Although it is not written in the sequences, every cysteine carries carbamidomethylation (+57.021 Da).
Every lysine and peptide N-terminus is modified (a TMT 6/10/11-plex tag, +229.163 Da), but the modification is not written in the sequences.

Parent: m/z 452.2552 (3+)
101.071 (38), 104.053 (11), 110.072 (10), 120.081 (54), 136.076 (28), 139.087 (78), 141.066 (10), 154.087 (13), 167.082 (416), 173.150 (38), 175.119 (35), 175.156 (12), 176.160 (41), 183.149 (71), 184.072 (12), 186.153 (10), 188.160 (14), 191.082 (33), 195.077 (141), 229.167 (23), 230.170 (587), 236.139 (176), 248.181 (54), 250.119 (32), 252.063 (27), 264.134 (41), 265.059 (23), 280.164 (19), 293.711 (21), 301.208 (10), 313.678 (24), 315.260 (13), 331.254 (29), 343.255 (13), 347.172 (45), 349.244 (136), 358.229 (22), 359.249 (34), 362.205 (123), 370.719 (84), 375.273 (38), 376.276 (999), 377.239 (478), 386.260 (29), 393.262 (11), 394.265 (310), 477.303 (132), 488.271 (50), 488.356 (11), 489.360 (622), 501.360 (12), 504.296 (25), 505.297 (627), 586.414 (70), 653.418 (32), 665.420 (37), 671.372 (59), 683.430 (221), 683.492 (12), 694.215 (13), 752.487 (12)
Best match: FQPS[Phospho]PLK
Chance of being right: 0.99
Intensity explained: 62%
Species: Homo sapiens
Measured neutral mass: 1353.744 Da
Assignments: 101.071 [immonium Q], 120.081 [immonium F], 230.170 [cleaved tag], 265.059 [internal PS[Phospho]], 293.711 [y3^2+], 349.244 [a1], 359.249 [y1-NH3], 376.276 [y1], 377.239 [b1], 477.303 [a2], 488.271 [b2-NH3], 489.360 [y2], 505.297 [b2], 586.414 [y3], 671.372 [b4-H3PO4], 752.487 [y5-H3PO4]

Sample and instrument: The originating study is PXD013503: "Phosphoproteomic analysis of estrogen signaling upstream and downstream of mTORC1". In terms of species, the sample is from Homo sapiens. Sample conditions: strain: MCF-7; material: cells; mixed conditions: estrogen; estrogen plus rapamycin. Tandem mass spectra were obtained on Q Exactive.